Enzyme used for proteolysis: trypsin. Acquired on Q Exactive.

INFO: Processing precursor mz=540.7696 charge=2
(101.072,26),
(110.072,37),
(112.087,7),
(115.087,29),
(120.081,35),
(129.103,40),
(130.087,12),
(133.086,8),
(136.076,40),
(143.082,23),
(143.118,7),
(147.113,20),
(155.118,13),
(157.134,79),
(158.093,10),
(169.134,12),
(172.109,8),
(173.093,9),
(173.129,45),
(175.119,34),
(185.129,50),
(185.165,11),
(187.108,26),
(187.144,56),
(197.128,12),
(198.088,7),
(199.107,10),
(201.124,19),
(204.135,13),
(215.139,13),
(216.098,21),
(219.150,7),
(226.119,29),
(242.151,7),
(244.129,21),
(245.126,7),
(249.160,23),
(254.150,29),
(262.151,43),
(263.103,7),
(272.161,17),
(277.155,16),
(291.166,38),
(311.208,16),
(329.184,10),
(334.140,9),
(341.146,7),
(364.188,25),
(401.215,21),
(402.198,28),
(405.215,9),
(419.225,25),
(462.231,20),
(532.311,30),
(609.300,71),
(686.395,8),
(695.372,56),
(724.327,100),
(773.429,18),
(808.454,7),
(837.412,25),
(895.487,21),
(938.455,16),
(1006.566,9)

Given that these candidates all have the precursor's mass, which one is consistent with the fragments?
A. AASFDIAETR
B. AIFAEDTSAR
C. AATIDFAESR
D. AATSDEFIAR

C = AATIDFAESR. Compare the matched b and y ions: 4 for A, 2 for B, 9 for C and 5 for D.

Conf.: secure, 99%
Peak identities:
mz,ion
175.12,y1
262.15,y2
462.23,y4
609.30,y5
724.33,y6
837.41,y7
938.46,y8
143.08,b2
244.13,b3
158.09,y1-17
245.13,y2-17
226.12,b3-18
115.09,a2
334.14,DFA internal
112.09,R-17 immonium
120.08,F immonium